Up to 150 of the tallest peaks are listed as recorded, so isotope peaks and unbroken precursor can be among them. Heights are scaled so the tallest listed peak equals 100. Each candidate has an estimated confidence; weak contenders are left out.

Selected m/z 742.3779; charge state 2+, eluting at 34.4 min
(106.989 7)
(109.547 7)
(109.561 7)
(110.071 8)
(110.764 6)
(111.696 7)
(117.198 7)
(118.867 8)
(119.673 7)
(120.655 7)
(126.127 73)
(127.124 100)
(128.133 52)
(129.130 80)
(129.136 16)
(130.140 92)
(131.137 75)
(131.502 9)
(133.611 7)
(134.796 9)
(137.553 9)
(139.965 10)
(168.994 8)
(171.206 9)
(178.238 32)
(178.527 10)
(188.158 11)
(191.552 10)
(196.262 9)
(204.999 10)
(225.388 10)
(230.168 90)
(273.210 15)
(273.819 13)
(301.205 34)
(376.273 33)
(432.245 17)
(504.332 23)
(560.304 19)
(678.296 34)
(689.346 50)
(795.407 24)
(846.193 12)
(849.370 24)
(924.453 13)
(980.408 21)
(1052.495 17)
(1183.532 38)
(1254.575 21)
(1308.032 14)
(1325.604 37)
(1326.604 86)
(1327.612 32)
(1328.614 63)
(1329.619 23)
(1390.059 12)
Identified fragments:
- reporter ion, 127.124
- reporter ion, 130.140
- cleaved tag, 230.168
- reporter ion, 129.130
- reporter ion, 131.137
- reporter ion, 126.127
- reporter ion, 128.133
- b4, 689.346
- y7, 1183.532
- b1, 301.205
- y1, 376.273
- y4, 795.407
- b5, 849.370
- y2, 504.332
- b6, 980.408
- b3, 560.304
- b2, 432.245
- y6, 1052.495
- reporter ion, 129.136
- a1, 273.210
- y5, 924.453
Shortlist:
* [+229.1629]-AMQEC[+57.0215]MQK[+229.1629] - 99%
Modified residues: a TMT 6/10/11-plex tag on the N-terminus, carbamidomethylation on C5 and a TMT 6/10/11-plex tag on K8; Formula: C55[13C]8H108N14[15N]2O18S3; Precursor error: +0.9 ppm; Matched intensity: 61%; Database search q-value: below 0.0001; From protein: CHCH domain-containing protein (CHCHD4, A0ABI7XBE4); Precursor neutral mass: 1482.741 Da; Order taken from the database: none

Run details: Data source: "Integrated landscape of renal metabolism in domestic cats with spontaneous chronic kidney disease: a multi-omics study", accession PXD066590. Organism(s): Felis catus. The sample: material: kidney cortex. The peptides result from digestion with trypsin. Instrument: Orbitrap Fusion Lumos.